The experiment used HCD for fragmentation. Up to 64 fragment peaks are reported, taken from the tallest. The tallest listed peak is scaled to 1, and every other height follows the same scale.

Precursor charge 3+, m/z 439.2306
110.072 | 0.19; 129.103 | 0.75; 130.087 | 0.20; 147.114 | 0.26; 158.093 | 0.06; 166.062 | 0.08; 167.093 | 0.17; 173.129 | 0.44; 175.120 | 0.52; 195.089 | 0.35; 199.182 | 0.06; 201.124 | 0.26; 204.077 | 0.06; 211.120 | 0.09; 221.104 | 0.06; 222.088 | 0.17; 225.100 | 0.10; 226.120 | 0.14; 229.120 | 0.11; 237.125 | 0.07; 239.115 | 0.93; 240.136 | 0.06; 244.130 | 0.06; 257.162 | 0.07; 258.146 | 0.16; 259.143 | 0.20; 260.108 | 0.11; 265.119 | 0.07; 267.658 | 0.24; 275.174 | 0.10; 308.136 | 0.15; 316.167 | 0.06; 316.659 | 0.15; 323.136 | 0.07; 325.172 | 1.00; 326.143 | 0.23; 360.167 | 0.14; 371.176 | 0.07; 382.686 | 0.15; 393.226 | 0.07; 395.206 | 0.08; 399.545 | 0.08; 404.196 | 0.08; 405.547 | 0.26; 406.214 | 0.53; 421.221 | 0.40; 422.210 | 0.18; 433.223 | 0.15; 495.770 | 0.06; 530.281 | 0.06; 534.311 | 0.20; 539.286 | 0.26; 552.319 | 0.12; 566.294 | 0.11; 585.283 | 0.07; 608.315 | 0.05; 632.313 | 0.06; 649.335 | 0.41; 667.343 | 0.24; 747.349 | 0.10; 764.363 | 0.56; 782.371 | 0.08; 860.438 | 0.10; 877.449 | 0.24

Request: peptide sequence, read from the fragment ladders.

At charge 3+, a precursor m/z of 439.2306 gives a neutral mass of 1314.670 Da.

y series from the C-terminal end, starting value H2O + H+ (19.018):
y1 147.114: +128.096 = K
y2 275.174: +128.060 = Q
y3 406.214: +131.040 = M
y4 534.311: +128.097 = K
y5 649.335: +115.024 = D
y6 764.363: +115.028 = D
y7 877.449: +113.086 = L/I
From the final y ion to the full peptide (MH+): 438.23 = an unresolved gap

b series | from N-terminus | start H+ (1.007):
b2 239.115: +238.108 = a gap (could be H + T, in either order)
b3 326.143: +87.028 = S
b5 552.319: +226.176 = perhaps L/I + L/I
b6 667.343: +115.024 = D
b7 782.371: +115.028 = D

Joining the ladders at b 326.143 and y 877.449: 113.09 = L/I

What the steps support is <gap 238.108>SLLDDKMQK; they leave the rest open. Any L could be I.

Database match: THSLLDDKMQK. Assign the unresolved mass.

TH weighs 238.107, for the gap of 238.108.
The peptide's calculated mass is 1314.660 Da.

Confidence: 0.99
Identified fragments: 110.072 = immonium H, 129.103 = y1-H2O, 130.087 = y1-NH3, 147.114 = y1, 173.129 = SL-CO internal, 201.124 = SL internal, 211.120 = a2, 221.104 = b2-H2O, 225.100 = HS internal, 229.120 = LD internal, 239.115 = b2, 244.130 = DK internal, 257.162 = y2-H2O, 258.146 = y2-NH3, 259.143 = y4-NH3++, 260.108 = MQ internal, 267.658 = y4++, 275.174 = y2, 308.136 = b3-H2O, 316.167 = y5-H2O++, 316.659 = y5-NH3++, 325.172 = y5++, 326.143 = b3, 382.686 = y6++, 405.547 = y10+++, 406.214 = y3, 421.221 = b4-H2O, 433.223 = prec-H2O+++, 495.770 = y8++, 530.281 = y9-H2O++, 534.311 = y4, 539.286 = y9++, 552.319 = b5, 585.283 = b10++, 632.313 = y5-NH3, 649.335 = y5, 667.343 = b6, 764.363 = y6, 782.371 = b7, 877.449 = y7